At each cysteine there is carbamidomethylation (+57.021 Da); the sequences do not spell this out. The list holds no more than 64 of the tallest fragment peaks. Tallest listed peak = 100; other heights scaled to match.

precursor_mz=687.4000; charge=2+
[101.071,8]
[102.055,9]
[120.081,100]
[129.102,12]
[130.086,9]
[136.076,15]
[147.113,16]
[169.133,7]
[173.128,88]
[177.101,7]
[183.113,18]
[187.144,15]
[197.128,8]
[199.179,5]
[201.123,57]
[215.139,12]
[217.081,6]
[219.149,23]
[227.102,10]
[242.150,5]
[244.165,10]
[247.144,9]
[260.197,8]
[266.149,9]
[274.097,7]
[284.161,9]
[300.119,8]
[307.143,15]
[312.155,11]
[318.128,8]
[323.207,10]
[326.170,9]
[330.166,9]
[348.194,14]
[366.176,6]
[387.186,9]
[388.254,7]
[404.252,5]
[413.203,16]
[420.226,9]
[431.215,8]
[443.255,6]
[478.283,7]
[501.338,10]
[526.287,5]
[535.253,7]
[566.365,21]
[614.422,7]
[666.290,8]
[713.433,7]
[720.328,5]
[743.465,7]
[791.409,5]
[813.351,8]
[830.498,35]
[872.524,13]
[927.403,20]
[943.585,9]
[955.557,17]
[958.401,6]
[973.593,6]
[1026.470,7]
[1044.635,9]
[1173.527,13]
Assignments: 147.113 [y1 +K], 260.197 [y2 +I], 388.254 [y3 +Q], 501.338 [y4 +L], 614.422 [y5 +I], 743.465 [y6 +E], 830.498 [y7 +S], 943.585 [y8 +I], 1044.635 [y9 +T], 201.123 [b2 +LS], 330.166 [b3 +E], 431.215 [b4 +T], 129.102 [y1-18], 130.086 [y1-17], 183.113 [b2-18], 312.155 [b3-18], 413.203 [b4-18], 526.287 [b5-18], 173.128 [a2], 300.119 [internal SET-18], 318.128 [internal SET], 101.071 [immonium Q], 102.055 [immonium E]
Candidates, best first:
1. LSETISEILQIK | 99%
PTMs: none; Precursor error: +3.0 ppm; Matched intensity: 43%; Bonds covered: 10 of 11; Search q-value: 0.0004; Stretches of unproven order: L1-S2

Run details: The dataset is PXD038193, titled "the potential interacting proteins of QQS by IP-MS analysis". The sample analysed here came from Arabidopsis thaliana. Sample details: material: anthers; time: flower stage 12-15; genotype: wild type; extract: anti-FLAG immunoprecipitation. The proteins were cleaved with trypsin. Fragmentation was carried out by HCD, with LTQ as the instrument.